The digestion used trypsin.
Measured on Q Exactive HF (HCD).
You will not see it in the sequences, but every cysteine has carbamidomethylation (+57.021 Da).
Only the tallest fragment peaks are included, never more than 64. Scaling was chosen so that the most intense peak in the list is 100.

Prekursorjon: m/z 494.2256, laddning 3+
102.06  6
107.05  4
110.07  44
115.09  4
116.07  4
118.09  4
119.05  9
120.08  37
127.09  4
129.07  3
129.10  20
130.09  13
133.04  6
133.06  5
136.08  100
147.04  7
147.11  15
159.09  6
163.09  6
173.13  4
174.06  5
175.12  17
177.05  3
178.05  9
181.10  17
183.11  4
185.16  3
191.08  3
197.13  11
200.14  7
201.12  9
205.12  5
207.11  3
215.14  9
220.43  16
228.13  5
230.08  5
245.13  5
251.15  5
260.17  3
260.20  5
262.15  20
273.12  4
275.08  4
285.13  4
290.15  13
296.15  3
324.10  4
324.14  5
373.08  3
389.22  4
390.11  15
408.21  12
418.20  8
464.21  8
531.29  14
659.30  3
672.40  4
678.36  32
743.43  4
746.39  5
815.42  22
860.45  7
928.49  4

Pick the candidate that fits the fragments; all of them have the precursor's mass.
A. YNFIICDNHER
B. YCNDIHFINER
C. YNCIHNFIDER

B, peptide YCNDIHFINER.

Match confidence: 99%
What each peak is: {"102.06": "immonium E", "110.07": "immonium H", "120.08": "immonium F", "133.04": "immonium C(cam)", "136.08": "immonium Y", "175.12": "y1", "200.14": "internal-IN-CO", "228.13": "internal-IN", "230.08": "internal-ND", "251.15": "internal-IH", "275.08": "internal-CN", "285.13": "internal-HF", "324.10": "b2", "390.11": "internal-CND", "408.21": "y6²⁺", "418.20": "y3", "531.29": "y4", "659.30": "y10²⁺", "678.36": "y5", "815.42": "y6", "928.49": "y7"}